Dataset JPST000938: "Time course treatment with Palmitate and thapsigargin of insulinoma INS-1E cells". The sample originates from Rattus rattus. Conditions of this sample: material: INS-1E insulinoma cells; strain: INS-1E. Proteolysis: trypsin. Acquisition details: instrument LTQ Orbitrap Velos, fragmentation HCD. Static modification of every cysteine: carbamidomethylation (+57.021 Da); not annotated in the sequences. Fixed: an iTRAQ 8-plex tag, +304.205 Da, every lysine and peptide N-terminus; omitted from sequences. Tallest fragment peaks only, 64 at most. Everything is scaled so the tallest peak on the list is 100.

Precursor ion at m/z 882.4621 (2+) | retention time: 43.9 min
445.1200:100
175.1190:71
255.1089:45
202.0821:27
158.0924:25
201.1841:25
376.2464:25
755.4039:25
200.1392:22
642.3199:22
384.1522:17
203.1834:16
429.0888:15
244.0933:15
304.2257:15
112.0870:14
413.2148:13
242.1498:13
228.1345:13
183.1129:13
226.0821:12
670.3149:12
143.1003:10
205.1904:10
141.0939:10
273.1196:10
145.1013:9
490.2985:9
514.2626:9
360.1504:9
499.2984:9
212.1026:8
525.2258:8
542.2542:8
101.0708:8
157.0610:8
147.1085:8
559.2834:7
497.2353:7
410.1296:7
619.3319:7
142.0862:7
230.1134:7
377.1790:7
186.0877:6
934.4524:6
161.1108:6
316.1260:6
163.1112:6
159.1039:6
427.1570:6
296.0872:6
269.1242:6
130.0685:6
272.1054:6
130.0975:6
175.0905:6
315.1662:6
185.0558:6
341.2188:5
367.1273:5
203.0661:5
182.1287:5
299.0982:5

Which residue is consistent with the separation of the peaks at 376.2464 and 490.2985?
The spacing comes out at 114.0521. That corresponds to asparagine (N), residue mass 114.0429.

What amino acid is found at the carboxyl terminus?
Arginine, R.

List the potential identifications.
ANENSNIQVLSDR
ID confidence: confident, 99%

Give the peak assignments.
y1 +R 175.1190
y3 +SD 377.1790
b1 +A 376.2464
b2 +N 490.2985
b3 +E 619.3319
b6 +NSN 934.4524
y1-NH3 158.0924
y2-NH3 273.1196
y3-NH3 360.1504
imm(Q) 101.0708
imm(R-NH3) 112.0870